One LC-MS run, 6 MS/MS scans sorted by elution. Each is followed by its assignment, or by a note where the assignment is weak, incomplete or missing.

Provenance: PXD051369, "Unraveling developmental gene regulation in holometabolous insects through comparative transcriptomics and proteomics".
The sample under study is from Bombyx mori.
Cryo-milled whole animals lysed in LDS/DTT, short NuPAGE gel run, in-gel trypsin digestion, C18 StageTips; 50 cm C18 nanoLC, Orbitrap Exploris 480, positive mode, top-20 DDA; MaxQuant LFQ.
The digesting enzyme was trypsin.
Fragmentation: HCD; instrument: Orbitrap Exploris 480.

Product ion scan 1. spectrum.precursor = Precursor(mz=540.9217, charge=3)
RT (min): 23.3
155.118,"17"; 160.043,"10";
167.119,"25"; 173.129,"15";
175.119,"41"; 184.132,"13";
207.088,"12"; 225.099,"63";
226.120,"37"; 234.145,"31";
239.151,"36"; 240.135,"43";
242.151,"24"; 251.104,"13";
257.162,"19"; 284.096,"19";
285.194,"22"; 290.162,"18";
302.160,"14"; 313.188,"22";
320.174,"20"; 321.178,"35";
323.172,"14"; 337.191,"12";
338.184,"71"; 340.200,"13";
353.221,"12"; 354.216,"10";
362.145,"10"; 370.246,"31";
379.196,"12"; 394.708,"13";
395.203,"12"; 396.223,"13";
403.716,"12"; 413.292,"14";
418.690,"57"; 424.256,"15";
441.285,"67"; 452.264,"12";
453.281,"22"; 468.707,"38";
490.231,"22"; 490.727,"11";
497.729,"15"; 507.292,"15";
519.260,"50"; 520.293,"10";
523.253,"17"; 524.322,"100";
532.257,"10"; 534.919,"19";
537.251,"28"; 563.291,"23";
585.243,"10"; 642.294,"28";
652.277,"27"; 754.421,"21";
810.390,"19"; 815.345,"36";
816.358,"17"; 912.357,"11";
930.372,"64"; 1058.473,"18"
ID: HSLPQKDYDTDSSK [firm]
Peak annotations:
155.118,"17" none; 160.043,"10" none;
167.119,"25" none; 173.129,"15" none;
175.119,"41" none; 184.132,"13" none;
207.088,"12" b2-H2O; 225.099,"63" b2;
226.120,"37" none; 234.145,"31" y2;
239.151,"36" none; 240.135,"43" none;
242.151,"24" none; 251.104,"13" none;
257.162,"19" none; 284.096,"19" none;
285.194,"22" none; 290.162,"18" none;
302.160,"14" none; 313.188,"22" none;
320.174,"20" b3-H2O; 321.178,"35" y3;
323.172,"14" none; 337.191,"12" b6-H2O^2+;
338.184,"71" b3; 340.200,"13" none;
353.221,"12" none; 354.216,"10" internal-PQK;
362.145,"10" none; 370.246,"31" none;
379.196,"12" none; 394.708,"13" b7-H2O^2+;
395.203,"12" b7-NH3^2+; 396.223,"13" none;
403.716,"12" b7^2+; 413.292,"14" none;
418.690,"57" none; 424.256,"15" none;
441.285,"67" none; 452.264,"12" none;
453.281,"22" none; 468.707,"38" none;
490.231,"22" none; 490.727,"11" none;
497.729,"15" none; 507.292,"15" none;
519.260,"50" none; 520.293,"10" none;
523.253,"17" none; 524.322,"100" none;
532.257,"10" none; 534.919,"19" prec-H2O^3+;
537.251,"28" y5; 563.291,"23" b5;
585.243,"10" none; 642.294,"28" y11^2+;
652.277,"27" y6; 754.421,"21" none;
810.390,"19" none; 815.345,"36" y7;
816.358,"17" none; 912.357,"11" y8-H2O;
930.372,"64" y8; 1058.473,"18" y9

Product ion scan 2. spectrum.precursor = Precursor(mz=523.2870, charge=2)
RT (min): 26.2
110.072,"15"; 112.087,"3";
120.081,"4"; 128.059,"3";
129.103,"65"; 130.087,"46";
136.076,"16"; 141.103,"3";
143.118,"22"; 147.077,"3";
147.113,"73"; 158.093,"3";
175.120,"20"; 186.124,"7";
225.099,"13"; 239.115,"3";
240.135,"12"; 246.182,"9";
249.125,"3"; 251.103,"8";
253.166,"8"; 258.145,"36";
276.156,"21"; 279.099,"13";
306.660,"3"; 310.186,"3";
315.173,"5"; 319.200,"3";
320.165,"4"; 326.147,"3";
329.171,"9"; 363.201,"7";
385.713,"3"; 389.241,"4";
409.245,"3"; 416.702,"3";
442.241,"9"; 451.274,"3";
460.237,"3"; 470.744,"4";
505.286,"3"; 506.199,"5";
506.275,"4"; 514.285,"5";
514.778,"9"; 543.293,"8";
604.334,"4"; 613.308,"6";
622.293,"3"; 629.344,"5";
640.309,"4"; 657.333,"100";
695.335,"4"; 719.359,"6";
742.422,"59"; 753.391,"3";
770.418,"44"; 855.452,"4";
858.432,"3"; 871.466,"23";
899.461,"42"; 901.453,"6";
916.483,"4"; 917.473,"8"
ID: [Carbamidomethyl]-IRDTNIEK [fair]
Peak annotations:
110.072,"15" none; 112.087,"3" R-NH3 immonium;
120.081,"4" none; 128.059,"3" none;
129.103,"65" y1-H2O; 130.087,"46" y1-NH3;
136.076,"16" none; 141.103,"3" none;
143.118,"22" a1; 147.077,"3" none;
147.113,"73" y1; 158.093,"3" none;
175.120,"20" none; 186.124,"7" none;
225.099,"13" none; 239.115,"3" none;
240.135,"12" none; 246.182,"9" none;
249.125,"3" none; 251.103,"8" none;
253.166,"8" none; 258.145,"36" y2-H2O;
276.156,"21" y2; 279.099,"13" none;
306.660,"3" none; 310.186,"3" b2-NH3;
315.173,"5" none; 319.200,"3" none;
320.165,"4" b5-H2O^2+; 326.147,"3" none;
329.171,"9" b5^2+; 363.201,"7" none;
385.713,"3" b6^2+; 389.241,"4" y3;
409.245,"3" none; 416.702,"3" none;
442.241,"9" b3; 451.274,"3" none;
460.237,"3" none; 470.744,"4" none;
505.286,"3" none; 506.199,"5" none;
506.275,"4" none; 514.285,"5" prec-H2O^2+;
514.778,"9" prec-NH3^2+; 543.293,"8" b4;
604.334,"4" y5; 613.308,"6" none;
622.293,"3" none; 629.344,"5" none;
640.309,"4" b5-NH3; 657.333,"100" b5;
695.335,"4" none; 719.359,"6" y6;
742.422,"59" a6; 753.391,"3" b6-NH3;
770.418,"44" b6; 855.452,"4" none;
858.432,"3" y7-NH3; 871.466,"23" a7;
899.461,"42" b7; 901.453,"6" none;
916.483,"4" none; 917.473,"8" none

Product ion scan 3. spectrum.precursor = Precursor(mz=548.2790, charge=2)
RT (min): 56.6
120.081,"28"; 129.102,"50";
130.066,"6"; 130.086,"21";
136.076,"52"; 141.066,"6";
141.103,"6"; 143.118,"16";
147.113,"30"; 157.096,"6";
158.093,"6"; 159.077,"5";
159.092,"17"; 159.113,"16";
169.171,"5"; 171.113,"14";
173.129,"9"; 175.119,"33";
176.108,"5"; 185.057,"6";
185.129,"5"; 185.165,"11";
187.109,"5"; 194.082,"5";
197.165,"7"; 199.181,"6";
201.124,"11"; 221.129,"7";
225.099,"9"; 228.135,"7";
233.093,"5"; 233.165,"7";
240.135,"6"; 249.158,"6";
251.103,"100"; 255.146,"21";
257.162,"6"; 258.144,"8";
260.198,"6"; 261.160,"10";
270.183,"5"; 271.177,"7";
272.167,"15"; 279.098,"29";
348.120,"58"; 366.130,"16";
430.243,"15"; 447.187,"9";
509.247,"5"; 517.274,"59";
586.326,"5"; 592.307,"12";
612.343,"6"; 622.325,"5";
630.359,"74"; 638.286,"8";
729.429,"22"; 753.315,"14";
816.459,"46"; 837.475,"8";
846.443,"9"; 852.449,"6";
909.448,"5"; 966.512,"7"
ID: DYSVISGTPR selected as M+1 [firm]
Peak annotations:
120.081,"28" none; 129.102,"50" none;
130.066,"6" none; 130.086,"21" none;
136.076,"52" Y immonium; 141.066,"6" internal-GT-H2O;
141.103,"6" none; 143.118,"16" none;
147.113,"30" none; 157.096,"6" none;
158.093,"6" y1-NH3; 159.077,"5" internal-GT;
159.092,"17" none; 159.113,"16" internal-SV-CO;
169.171,"5" none; 171.113,"14" none;
173.129,"9" internal-IS-CO; 175.119,"33" y1;
176.108,"5" none; 185.057,"6" none;
185.129,"5" none; 185.165,"11" none;
187.109,"5" internal-SV; 194.082,"5" none;
197.165,"7" none; 199.181,"6" none;
201.124,"11" internal-IS; 221.129,"7" none;
225.099,"9" none; 228.135,"7" none;
233.093,"5" none; 233.165,"7" none;
240.135,"6" internal-ISG-H2O; 249.158,"6" none;
251.103,"100" a2; 255.146,"21" y2-NH3;
257.162,"6" none; 258.144,"8" internal-ISG;
260.198,"6" none; 261.160,"10" none;
270.183,"5" none; 271.177,"7" none;
272.167,"15" none; 279.098,"29" b2;
348.120,"58" b3-H2O; 366.130,"16" b3;
430.243,"15" y4; 447.187,"9" b4-H2O;
509.247,"5" none; 517.274,"59" y5;
586.326,"5" none; 592.307,"12" none;
612.343,"6" y6-H2O; 622.325,"5" none;
630.359,"74" y6; 638.286,"8" none;
729.429,"22" y7; 753.315,"14" none;
816.459,"46" y8; 837.475,"8" none;
846.443,"9" none; 852.449,"6" none;
909.448,"5" none; 966.512,"7" none

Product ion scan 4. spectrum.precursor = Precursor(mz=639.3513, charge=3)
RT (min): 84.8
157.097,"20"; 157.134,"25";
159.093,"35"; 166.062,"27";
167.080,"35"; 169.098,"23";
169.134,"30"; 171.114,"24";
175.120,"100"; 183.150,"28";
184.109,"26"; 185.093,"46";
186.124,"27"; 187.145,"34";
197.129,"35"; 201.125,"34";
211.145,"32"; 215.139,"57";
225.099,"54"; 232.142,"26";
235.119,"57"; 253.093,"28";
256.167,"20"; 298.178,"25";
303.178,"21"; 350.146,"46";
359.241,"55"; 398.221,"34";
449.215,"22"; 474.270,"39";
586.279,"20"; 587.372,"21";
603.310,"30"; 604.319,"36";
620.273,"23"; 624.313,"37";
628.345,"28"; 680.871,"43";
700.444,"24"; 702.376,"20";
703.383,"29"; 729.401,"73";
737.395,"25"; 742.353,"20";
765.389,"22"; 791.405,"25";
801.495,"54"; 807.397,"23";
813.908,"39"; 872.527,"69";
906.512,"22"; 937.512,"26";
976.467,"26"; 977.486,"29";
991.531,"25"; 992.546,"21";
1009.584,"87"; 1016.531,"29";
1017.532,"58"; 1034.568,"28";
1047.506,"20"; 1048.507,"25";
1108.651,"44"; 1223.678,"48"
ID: AALTTPHDVHATLLDALR selected as M+1 [firm]
Peak annotations:
157.097,"20" none; 157.134,"25" none;
159.093,"35" none; 166.062,"27" none;
167.080,"35" none; 169.098,"23" none;
169.134,"30" none; 171.114,"24" none;
175.120,"100" y1; 183.150,"28" none;
184.109,"26" none; 185.093,"46" none;
186.124,"27" none; 187.145,"34" none;
197.129,"35" none; 201.125,"34" none;
211.145,"32" none; 215.139,"57" none;
225.099,"54" none; 232.142,"26" none;
235.119,"57" none; 253.093,"28" none;
256.167,"20" b3; 298.178,"25" none;
303.178,"21" none; 350.146,"46" internal-PHD;
359.241,"55" y3; 398.221,"34" none;
449.215,"22" internal-PHDV; 474.270,"39" y4;
586.279,"20" internal-PHDVH; 587.372,"21" none;
603.310,"30" none; 604.319,"36" none;
620.273,"23" none; 624.313,"37" none;
628.345,"28" none; 680.871,"43" y12^2+;
700.444,"24" y6; 702.376,"20" none;
703.383,"29" none; 729.401,"73" y13^2+;
737.395,"25" none; 742.353,"20" none;
765.389,"22" none; 791.405,"25" none;
801.495,"54" y7; 807.397,"23" b8;
813.908,"39" none; 872.527,"69" y8;
906.512,"22" none; 937.512,"26" none;
976.467,"26" none; 977.486,"29" none;
991.531,"25" none; 992.546,"21" y9-NH3;
1009.584,"87" y9; 1016.531,"29" none;
1017.532,"58" none; 1034.568,"28" none;
1047.506,"20" none; 1048.507,"25" none;
1108.651,"44" y10; 1223.678,"48" y11

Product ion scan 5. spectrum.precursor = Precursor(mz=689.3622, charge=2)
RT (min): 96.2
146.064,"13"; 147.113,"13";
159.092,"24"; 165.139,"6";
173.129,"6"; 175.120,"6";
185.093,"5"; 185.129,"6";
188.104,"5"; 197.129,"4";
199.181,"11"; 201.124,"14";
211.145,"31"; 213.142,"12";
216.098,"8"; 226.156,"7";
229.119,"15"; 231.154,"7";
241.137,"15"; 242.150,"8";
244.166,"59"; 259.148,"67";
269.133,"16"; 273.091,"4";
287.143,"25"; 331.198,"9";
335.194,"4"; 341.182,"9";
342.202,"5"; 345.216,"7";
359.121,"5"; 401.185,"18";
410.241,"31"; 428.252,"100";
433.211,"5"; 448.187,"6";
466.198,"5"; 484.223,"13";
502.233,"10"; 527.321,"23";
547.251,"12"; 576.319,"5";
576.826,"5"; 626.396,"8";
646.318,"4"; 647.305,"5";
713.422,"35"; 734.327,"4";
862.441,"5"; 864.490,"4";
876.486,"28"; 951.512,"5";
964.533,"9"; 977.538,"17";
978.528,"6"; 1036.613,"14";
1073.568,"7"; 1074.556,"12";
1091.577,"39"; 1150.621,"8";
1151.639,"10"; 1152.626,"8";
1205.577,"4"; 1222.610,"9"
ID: [Acetyl]-IMNTYSVVPSPK [fair]
Peak annotations:
146.064,"13" none; 147.113,"13" y1;
159.092,"24" none; 165.139,"6" none;
173.129,"6" none; 175.120,"6" none;
185.093,"5" internal-PS; 185.129,"6" none;
188.104,"5" internal-NT-CO; 197.129,"4" internal-VP;
199.181,"11" none; 201.124,"14" none;
211.145,"31" none; 213.142,"12" none;
216.098,"8" internal-NT; 226.156,"7" y2-H2O;
229.119,"15" none; 231.154,"7" none;
241.137,"15" none; 242.150,"8" none;
244.166,"59" y2; 259.148,"67" a2;
269.133,"16" b2-H2O; 273.091,"4" none;
287.143,"25" b2; 331.198,"9" y3;
335.194,"4" none; 341.182,"9" none;
342.202,"5" none; 345.216,"7" none;
359.121,"5" none; 401.185,"18" b3;
410.241,"31" y4-H2O; 428.252,"100" y4;
433.211,"5" none; 448.187,"6" none;
466.198,"5" none; 484.223,"13" b4-H2O;
502.233,"10" b4; 527.321,"23" y5;
547.251,"12" none; 576.319,"5" none;
576.826,"5" none; 626.396,"8" none;
646.318,"4" none; 647.305,"5" none;
713.422,"35" y7; 734.327,"4" b6-H2O;
862.441,"5" none; 864.490,"4" none;
876.486,"28" y8; 951.512,"5" none;
964.533,"9" none; 977.538,"17" y9;
978.528,"6" none; 1036.613,"14" none;
1073.568,"7" y10-H2O; 1074.556,"12" y10-NH3;
1091.577,"39" y10; 1150.621,"8" none;
1151.639,"10" none; 1152.626,"8" none;
1205.577,"4" none; 1222.610,"9" y11

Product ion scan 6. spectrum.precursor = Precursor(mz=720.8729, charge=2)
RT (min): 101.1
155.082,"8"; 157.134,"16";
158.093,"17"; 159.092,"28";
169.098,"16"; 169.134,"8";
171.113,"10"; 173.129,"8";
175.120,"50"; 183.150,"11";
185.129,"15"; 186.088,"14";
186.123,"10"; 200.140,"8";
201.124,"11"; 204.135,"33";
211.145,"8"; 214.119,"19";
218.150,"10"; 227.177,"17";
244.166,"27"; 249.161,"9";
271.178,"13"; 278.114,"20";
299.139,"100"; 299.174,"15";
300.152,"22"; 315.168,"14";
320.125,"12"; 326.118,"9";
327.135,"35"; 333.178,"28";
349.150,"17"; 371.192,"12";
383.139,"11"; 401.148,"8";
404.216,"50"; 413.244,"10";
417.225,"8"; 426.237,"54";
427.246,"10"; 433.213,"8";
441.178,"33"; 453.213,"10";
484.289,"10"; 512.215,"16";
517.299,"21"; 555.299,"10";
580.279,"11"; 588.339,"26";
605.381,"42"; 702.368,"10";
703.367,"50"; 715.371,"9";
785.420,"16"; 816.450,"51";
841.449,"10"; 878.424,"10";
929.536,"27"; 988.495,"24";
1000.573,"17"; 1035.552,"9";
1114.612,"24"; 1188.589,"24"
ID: YYNALLDALAEK[Carbamidomethyl] [fair]
Peak annotations:
155.082,"8" none; 157.134,"16" internal-AL-CO;
158.093,"17" internal-NA-CO; 159.092,"28" none;
169.098,"16" none; 169.134,"8" none;
171.113,"10" none; 173.129,"8" none;
175.120,"50" none; 183.150,"11" none;
185.129,"15" internal-AL; 186.088,"14" internal-NA;
186.123,"10" y1-H2O; 200.140,"8" none;
201.124,"11" none; 204.135,"33" y1;
211.145,"8" none; 214.119,"19" none;
218.150,"10" none; 227.177,"17" internal-LL;
244.166,"27" none; 249.161,"9" none;
271.178,"13" none; 278.114,"20" internal-YN;
299.139,"100" a2; 299.174,"15" internal-NAL;
300.152,"22" none; 315.168,"14" y2-H2O;
320.125,"12" none; 326.118,"9" none;
327.135,"35" b2; 333.178,"28" y2;
349.150,"17" internal-YNA; 371.192,"12" internal-DALA;
383.139,"11" none; 401.148,"8" none;
404.216,"50" y3; 413.244,"10" internal-ALLD;
417.225,"8" none; 426.237,"54" none;
427.246,"10" none; 433.213,"8" none;
441.178,"33" b3; 453.213,"10" none;
484.289,"10" none; 512.215,"16" b4;
517.299,"21" y4; 555.299,"10" none;
580.279,"11" none; 588.339,"26" y5;
605.381,"42" none; 702.368,"10" none;
703.367,"50" y6; 715.371,"9" none;
785.420,"16" none; 816.450,"51" y7;
841.449,"10" none; 878.424,"10" none;
929.536,"27" y8; 988.495,"24" none;
1000.573,"17" y9; 1035.552,"9" none;
1114.612,"24" y10; 1188.589,"24" none